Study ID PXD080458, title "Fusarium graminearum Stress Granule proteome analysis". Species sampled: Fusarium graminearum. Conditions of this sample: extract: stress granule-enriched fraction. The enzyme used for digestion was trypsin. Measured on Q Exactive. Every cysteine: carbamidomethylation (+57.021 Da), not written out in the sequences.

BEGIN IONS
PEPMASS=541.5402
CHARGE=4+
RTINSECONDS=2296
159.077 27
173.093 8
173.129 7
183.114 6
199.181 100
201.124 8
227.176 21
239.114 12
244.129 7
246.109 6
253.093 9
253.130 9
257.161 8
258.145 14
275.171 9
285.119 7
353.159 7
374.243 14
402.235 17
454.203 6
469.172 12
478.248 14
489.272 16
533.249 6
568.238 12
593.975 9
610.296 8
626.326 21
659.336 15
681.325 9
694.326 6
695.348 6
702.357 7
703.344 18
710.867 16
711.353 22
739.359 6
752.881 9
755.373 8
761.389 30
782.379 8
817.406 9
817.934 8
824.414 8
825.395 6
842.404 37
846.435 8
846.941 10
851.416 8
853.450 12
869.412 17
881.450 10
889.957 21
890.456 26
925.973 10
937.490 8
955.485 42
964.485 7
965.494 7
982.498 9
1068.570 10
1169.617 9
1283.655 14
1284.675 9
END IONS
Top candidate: LLSASGITHNTILSEHDVQK, probability 0.99
Modifications: none
Precursor error: -0.7 ppm
Explained intensity: 68%
Protein: DNA-directed RNA polymerase III subunit RPC6 (FUG_LOCUS258138, A0A4E9DIG0)
Protein positions: 363-382
Species: Gibberella zeae
Peak labels: 159.077: internal-SA | 173.129: internal-LS-28 | 183.114: internal-LS-18 | 199.181: a2 | 201.124: internal-LS | 227.176: b2 | 239.114: internal-TH | 246.109: internal-SAS | 253.093: internal-HD | 257.161: y2-18 | 258.145: y2-17 | 275.171: y2 | 353.159: internal-THN | 374.243: y3 | 454.203: internal-THNT | 469.172: internal-SEHD | 478.248: y8^2+ | 489.272: y4 | 626.326: y5 | 702.357: y12-17^2+ | 710.867: y12^2+ | 752.881: y13-17^2+ | 755.373: y6 | 761.389: y13^2+ | 817.934: y14^2+ | 842.404: y7 | 846.435: y15^2+ | 846.941: y15^2+ 13C | 881.450: y16-17^2+ | 889.957: y16^2+ | 890.456: y16^2+ 13C | 937.490: y8-18 | 955.485: y8 | 1068.570: y9 | 1169.617: y10 | 1283.655: y11